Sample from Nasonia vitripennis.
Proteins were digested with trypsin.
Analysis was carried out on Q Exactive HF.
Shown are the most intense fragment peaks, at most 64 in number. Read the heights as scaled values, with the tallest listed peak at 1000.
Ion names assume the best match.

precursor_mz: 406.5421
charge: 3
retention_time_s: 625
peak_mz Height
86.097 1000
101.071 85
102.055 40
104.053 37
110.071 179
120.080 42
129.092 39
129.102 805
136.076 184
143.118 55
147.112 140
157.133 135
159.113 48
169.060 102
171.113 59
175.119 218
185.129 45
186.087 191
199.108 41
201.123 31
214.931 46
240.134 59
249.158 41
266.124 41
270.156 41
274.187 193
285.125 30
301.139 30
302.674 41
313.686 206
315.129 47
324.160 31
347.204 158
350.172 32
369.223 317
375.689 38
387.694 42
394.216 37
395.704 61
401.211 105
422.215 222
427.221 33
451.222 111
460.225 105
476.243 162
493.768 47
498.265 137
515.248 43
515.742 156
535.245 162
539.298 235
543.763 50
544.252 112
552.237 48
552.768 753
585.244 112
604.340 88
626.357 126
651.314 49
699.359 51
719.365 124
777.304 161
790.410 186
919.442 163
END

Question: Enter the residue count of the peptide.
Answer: 11 amino acid residues.

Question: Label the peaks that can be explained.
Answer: 175.119 is y1 +R; 347.204 is y3 +AT; 476.243 is y4 +E; 604.340 is y5 +K; 302.674 is y5^2+; 719.365 is y6 +D; 790.410 is y7 +A; 395.704 is y7^2+; 919.442 is y8 +E; 460.225 is y8^2+; 552.768 is y10^2+ +GQ; 171.113 is b2 +LG; 451.222 is y8-18^2+; 515.248 is y9-18^2+; 515.742 is y9-17^2+; 543.763 is y10-18^2+; 544.252 is y10-17^2+; 143.118 is a2; 186.087 is int GQ; 315.129 is int GQE; 86.097 is immonium L/I; 101.071 is immonium Q; 102.055 is immonium E

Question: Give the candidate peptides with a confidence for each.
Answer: LGQEADKEATR [confident, 99%]

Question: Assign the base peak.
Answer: m/z 86.097 is due to immonium L/I, that is, the immonium ion of leucine or isoleucine.

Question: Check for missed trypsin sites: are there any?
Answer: Missed cleavages: 1; C-terminal to K7.

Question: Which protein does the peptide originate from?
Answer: Membrane-associated protein Hem (100118019, A0A7M7G360), residues 1065 to 1075.

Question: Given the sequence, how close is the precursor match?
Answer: With a calculated m/z of 406.5422, the error comes to -0.3 ppm.